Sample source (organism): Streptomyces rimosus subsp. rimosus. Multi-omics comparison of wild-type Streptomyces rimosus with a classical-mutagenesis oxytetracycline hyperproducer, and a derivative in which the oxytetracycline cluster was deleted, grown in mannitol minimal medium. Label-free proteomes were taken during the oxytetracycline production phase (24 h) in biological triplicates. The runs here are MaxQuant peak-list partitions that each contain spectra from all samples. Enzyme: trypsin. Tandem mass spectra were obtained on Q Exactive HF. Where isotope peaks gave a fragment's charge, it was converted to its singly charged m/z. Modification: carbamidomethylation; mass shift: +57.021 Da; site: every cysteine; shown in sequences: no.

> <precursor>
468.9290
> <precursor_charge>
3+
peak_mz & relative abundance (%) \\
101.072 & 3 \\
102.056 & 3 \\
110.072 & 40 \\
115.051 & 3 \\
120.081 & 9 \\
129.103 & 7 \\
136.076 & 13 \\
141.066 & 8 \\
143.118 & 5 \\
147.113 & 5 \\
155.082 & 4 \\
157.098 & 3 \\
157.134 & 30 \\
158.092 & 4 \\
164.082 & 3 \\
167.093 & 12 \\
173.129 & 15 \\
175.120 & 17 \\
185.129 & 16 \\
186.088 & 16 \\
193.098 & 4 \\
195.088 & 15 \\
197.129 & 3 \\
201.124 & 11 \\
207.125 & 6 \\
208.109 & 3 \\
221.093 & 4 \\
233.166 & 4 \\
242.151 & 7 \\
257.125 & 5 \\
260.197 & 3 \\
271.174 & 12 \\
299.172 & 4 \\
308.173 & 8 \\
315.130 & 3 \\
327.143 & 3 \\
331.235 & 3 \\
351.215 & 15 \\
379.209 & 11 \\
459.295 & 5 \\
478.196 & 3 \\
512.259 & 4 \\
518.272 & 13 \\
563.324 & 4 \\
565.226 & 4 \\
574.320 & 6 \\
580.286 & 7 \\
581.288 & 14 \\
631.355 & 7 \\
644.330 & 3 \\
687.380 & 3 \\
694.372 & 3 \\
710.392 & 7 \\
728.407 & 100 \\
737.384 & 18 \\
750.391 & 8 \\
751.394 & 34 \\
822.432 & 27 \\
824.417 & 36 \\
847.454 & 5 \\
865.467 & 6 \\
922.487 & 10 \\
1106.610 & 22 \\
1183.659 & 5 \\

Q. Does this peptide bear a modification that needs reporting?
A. No, none to report.

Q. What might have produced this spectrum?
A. GGAIALGHPLGASGAR
Conf.: confident, 99%

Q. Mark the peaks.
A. imm H 110.07, b2 115.05, a3 158.09, y1 175.12, b3 186.09, int(GAI) 242.15, b4 299.17, int(LGH) 308.17, int(ALGH) 379.21, y6 518.27, y7 631.36, y8-H2O 710.39, y8 728.41, y9-H2O 847.45, y9 865.47, y10 922.49, y12 1106.61

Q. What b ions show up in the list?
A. b2, b3 and b4.

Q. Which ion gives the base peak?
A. m/z 728.407 is due to y8, that is, the last 8 residues (PLGASGAR), charge 1+.

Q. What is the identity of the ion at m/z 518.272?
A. The m/z 518.272 peak is y6, meaning the last 6 residues (GASGAR), charge 1+.

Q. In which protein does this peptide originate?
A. Probable acetyl-CoA acetyltransferase (paaJ2, A0ABY3YW05), residues 354 to 369; the same sequence is also encoded elsewhere (other genes: 1).